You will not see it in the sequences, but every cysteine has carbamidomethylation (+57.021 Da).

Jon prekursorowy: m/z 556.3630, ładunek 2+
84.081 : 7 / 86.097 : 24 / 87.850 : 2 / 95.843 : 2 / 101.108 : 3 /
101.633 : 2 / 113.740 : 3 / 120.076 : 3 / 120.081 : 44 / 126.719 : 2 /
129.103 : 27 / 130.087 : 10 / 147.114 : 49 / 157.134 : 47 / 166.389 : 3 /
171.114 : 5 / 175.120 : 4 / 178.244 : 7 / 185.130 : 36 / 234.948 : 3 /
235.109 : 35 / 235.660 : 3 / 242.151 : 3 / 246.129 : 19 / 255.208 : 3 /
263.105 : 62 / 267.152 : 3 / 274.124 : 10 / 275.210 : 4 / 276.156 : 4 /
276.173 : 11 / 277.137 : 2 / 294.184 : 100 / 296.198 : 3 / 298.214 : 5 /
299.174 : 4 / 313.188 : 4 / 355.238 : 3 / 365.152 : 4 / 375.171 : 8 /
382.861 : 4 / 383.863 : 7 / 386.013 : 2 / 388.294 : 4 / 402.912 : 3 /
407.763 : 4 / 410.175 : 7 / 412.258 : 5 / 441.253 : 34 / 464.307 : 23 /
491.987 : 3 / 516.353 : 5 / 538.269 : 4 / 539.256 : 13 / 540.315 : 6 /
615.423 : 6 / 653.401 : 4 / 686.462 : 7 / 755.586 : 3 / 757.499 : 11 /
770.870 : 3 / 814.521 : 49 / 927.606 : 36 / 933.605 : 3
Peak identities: y1 = 147.11, y2 = 275.21, y3 = 388.29, y4 = 516.35, y5 = 615.42, y6 = 686.46, y7 = 757.50, y8 = 814.52, y8++ = 407.76, y9 = 927.61, y9++ = 464.31, b2 = 185.13, b3 = 298.21, b4 = 355.24, y1-H2O = 129.10, y1-NH3 = 130.09, a2 = 157.13, int LGA = 242.15, int AVQ = 299.17, int LGAA = 313.19, int AVQL = 412.26, imm. K-NH3 = 84.08, imm. L/I = 86.10, imm. K = 101.11
Plausible peptides:
#1 AILGAAVQLKK [99%]
Chemical formula: C51H94N14O13 | Monoisotopic mass: 1110.7125 Da | Matched intensity: 46% | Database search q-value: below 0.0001 | Precursor neutral mass: 1110.711 Da

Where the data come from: organism=Prevotella intermedia ATCC 25611 = DSM 20706. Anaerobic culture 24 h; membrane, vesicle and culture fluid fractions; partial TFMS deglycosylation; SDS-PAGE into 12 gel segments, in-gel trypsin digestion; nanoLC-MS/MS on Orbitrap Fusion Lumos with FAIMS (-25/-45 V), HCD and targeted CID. The sample: strain: ATCC 25611; medium: brain-heart infusion and tryptic soy broth with hemin, vitamin K and cysteine; time: 24 h growth. Digestion enzyme: trypsin. The spectra were recorded on Orbitrap Fusion Lumos.